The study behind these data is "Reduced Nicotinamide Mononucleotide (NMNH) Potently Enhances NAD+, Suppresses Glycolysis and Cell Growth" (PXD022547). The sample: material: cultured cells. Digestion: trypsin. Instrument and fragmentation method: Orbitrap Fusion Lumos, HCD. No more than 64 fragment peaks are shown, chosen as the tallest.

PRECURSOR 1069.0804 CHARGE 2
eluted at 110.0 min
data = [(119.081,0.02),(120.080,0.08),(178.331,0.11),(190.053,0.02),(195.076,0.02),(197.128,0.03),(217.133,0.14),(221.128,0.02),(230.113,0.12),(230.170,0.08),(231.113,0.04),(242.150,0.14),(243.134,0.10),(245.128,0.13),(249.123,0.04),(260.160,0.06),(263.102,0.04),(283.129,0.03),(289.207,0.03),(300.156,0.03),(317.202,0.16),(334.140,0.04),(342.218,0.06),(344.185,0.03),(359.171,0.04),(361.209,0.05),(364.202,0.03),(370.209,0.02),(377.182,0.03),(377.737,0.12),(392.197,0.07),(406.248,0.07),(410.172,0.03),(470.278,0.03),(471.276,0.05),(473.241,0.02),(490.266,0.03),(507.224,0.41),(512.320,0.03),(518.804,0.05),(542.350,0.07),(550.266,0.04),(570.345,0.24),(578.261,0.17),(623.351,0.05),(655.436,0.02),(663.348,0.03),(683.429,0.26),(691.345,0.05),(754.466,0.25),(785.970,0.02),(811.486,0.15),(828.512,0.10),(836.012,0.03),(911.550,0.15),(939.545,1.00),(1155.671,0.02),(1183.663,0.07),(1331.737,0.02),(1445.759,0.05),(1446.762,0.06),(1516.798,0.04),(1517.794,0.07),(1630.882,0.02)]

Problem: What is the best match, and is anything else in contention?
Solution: (+229.16)-SPGVLAGQPFFDAIFTQL (prob. 99%)

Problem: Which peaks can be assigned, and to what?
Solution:
* 260.16 = y2
* 361.21 = y3
* 317.20 = b1
* 471.28 = b3
* 570.35 = b4
* 683.43 = b5
* 754.47 = b6
* 811.49 = b7
* 939.55 = b8
* 1183.66 = b10
* 1445.76 = b12
* 1516.80 = b13
* 242.15 = y2-H2O
* 243.13 = y2-NH3
* 344.19 = y3-NH3
* 490.27 = y4-H2O
* 289.21 = a1
* 542.35 = a4
* 655.44 = a5
* 911.55 = a8
* 1155.67 = a10
* 217.13 = internal-PF-CO
* 221.13 = internal-FT-CO
* 230.11 = internal-TQ
* 231.11 = internal-FT-H2O
* 245.13 = internal-PF
* 249.12 = internal-FT
* 263.10 = internal-FD
* 300.16 = internal-DAI
* 334.14 = internal-FDA
* 359.17 = internal-FTQ-H2O
* 370.21 = internal-LAGQ
* 377.18 = internal-FTQ
* 392.20 = internal-PFF
* 410.17 = internal-FFD
* 507.22 = internal-PFFD
* 578.26 = internal-PFFDA
* 691.35 = internal-PFFDAI
* 120.08 = imm F
* 230.17 = whole tag
* 1446.76 = b12 13C

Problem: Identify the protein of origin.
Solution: Nicotinate-nucleotide pyrophosphorylase [carboxylating] (QPRT, Q15274), residues 50 to 67.